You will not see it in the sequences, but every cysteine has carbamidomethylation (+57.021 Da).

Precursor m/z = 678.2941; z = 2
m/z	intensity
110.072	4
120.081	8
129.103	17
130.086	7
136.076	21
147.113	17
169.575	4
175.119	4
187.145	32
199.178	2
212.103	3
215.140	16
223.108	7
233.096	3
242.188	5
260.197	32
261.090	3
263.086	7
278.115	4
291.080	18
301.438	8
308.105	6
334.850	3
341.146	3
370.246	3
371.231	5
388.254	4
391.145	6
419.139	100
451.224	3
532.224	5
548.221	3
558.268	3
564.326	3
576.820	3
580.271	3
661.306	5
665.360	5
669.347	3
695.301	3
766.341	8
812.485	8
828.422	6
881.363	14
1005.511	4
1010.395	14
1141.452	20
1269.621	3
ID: TLMEDADEEFR (secure)
Elemental formula: C56H86N14O23S
Mass error: +1.9 ppm
Bond coverage: 8 of 10
Fragment matches: 120.081 [imm F]; 175.119 [y(1)]; 187.145 [a(2)]; 215.140 [b(2)]; 451.224 [y(3)]; 580.271 [y(4)]; 695.301 [y(5)]; 766.341 [y(6)]; 881.363 [y(7)]; 1010.395 [y(8)]; 1141.452 [y(9)]

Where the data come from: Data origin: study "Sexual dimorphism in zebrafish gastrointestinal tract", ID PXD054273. The sample is from Danio rerio. Label-free proteomics of the zebrafish gastrointestinal tract to identify proteins underlying sexual dimorphism in digestion, absorption and drug metabolism. Conditions of this sample: material: gastrointestinal tract. The sample was digested using trypsin. Acquisition details: instrument Q Exactive HF, fragmentation HCD.